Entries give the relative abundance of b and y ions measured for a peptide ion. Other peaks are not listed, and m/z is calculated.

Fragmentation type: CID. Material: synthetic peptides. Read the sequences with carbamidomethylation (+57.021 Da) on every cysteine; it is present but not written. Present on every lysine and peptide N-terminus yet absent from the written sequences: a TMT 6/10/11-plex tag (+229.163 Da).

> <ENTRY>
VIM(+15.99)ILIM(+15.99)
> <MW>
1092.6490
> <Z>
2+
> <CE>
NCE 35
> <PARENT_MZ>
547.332
166.053 19 = y1
279.137 40 = y2
392.221 9 = y3
442.323 4 = b2
505.305 6 = y4
589.358 3 = b3
652.341 2 = y5
702.442 14 = b4
815.526 69 = b5
928.610 100 = b6
$$$$

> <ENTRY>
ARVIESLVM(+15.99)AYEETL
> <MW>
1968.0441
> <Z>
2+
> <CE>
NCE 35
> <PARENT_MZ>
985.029
301.207 3 = b1
457.308 6 = b2
499.813 3 = b7^2
549.348 10 = b8^2
556.377 2 = b3
622.865 17 = b9^2
654.298 3 = y5
658.384 29 = b10^2
669.461 6 = b4
739.916 19 = b11^2
798.503 17 = b5
804.437 49 = b12^2
834.929 2 = y14^2
868.958 100 = b13^2
872.371 6 = y7
885.536 6 = b6
919.482 54 = b14^2
998.620 13 = b7
1097.688 38 = b8
1244.723 13 = b9
1315.760 10 = b10
1478.824 11 = b11
1607.866 5 = b12
1736.909 2 = b13
$$$$

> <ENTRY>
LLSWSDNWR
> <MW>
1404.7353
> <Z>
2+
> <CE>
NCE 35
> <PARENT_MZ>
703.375
343.254 29 = b1
361.198 4 = y2
456.338 24 = b2
475.241 100 = y3
543.370 15 = b3
590.268 4 = y4
677.300 12 = y5
729.450 7 = b4
816.482 7 = b5
863.379 10 = y6
931.509 96 = b6
950.411 29 = y7
1045.552 16 = b7
1063.496 33 = y8
1231.631 8 = b8
$$$$